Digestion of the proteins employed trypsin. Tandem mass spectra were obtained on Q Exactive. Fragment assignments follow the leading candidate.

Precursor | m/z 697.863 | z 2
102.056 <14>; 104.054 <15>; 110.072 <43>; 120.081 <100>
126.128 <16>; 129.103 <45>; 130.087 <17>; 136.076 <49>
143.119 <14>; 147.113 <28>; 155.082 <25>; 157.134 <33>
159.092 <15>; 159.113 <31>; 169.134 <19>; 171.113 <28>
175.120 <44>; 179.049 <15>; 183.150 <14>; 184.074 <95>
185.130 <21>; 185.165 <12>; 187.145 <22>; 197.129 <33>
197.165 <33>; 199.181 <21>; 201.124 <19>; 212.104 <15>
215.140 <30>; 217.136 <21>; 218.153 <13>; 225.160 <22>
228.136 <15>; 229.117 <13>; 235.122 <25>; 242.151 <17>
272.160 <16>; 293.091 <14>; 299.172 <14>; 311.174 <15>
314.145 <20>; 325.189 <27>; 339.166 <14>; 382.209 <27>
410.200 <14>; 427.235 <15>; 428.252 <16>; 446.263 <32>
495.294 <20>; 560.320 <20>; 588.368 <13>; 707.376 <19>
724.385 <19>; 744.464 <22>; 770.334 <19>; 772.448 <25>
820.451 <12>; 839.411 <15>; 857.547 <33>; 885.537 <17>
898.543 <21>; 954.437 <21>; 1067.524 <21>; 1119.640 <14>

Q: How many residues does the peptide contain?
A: Number of residues: 11.

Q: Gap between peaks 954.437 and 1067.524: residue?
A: The step is 113.087; leucine or isoleucine (L/I) has residue mass 113.084 and matches it.

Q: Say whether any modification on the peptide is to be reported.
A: Yes, namely carbamidomethylation on C9.

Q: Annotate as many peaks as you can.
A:
175.120  y1 +R
724.385  y5
839.411  y6 +D
954.437  y7 +D
1067.524  y8 +L
215.140  b2 +IT
197.129  b2-H2O
187.145  a2
136.076  imm. Y

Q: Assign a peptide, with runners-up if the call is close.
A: ITILDDIIC[Carbamidomethyl]YR
Match probability: 0.90